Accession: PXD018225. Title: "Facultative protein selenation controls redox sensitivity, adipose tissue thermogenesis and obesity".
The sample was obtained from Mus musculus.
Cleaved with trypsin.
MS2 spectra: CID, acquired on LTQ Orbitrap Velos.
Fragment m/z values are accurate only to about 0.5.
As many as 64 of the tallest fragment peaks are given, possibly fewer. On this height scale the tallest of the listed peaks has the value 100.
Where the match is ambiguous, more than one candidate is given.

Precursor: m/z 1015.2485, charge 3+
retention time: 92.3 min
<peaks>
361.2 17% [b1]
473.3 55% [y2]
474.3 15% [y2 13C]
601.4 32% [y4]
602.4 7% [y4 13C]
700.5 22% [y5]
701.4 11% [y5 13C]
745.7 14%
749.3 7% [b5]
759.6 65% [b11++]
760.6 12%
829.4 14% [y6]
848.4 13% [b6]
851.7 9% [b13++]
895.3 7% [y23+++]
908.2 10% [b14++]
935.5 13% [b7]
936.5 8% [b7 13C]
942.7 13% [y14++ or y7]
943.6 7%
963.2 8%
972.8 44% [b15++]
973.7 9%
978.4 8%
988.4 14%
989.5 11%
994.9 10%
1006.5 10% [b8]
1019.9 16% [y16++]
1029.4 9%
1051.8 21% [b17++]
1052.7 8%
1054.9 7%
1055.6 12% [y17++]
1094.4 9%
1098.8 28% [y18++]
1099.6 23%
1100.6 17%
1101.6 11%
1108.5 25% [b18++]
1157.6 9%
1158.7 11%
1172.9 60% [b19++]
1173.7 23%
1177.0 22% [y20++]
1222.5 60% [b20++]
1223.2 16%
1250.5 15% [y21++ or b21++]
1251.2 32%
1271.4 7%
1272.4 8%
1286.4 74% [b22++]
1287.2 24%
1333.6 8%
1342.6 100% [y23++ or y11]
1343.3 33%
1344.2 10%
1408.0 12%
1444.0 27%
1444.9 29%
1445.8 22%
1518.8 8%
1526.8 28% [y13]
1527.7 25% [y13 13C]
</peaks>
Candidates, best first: {"[TMT6plex]-MPSFGVSAPGK[TMT6plex]PSLEASLEVGAPK[TMT6plex]": "99%"}
Theoretical neutral mass: 3042.7032 Da; Error: +6.7 ppm; Intensity explained: 65%; Bond coverage: 15 of 23; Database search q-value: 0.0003; Observed mass: 3042.724 Da; Residues the ladder does not order: P2-F4, P9-K11, P12-S13, A16-S17, G21-A22, P23-K24